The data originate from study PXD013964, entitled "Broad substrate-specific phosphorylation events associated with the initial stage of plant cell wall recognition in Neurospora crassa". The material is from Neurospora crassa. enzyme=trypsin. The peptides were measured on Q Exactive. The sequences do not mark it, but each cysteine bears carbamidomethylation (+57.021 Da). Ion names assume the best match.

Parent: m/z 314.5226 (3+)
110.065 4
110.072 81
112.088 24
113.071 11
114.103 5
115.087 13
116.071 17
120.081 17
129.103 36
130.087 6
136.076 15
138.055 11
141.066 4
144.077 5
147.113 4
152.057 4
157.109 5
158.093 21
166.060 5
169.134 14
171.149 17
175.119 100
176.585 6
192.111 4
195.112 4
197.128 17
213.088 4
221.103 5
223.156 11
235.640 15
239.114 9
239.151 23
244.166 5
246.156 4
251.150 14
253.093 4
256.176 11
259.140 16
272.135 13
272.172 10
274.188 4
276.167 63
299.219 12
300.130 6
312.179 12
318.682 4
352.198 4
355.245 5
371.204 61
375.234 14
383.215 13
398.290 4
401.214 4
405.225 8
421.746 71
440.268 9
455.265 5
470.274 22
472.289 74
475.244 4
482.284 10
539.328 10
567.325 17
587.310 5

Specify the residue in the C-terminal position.
Residue: arginine (R).

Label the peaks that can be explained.
175.119 (y1), 276.167 (y2), 375.234 (y3), 472.289 (y4), 587.310 (y5), 421.746 (y7^2), 355.245 (b3), 470.274 (b4), 235.640 (b4^2), 567.325 (b5), 157.109 (y1-H2O), 158.093 (y1-NH3), 259.140 (y2-NH3), 455.265 (y4-NH3), 171.149 (a2), 539.328 (a5), 169.134 (internal PV-CO), 197.128 (internal PV), 213.088 (internal DP), 256.176 (internal VR), 272.135 (internal RD), 371.204 (internal VRD), 112.088 (imm(R-NH3))

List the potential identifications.
VVRDPVTR (98%)

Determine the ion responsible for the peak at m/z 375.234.
Identity of m/z 375.234: y3 - the last 3 residues (VTR), charge 1+.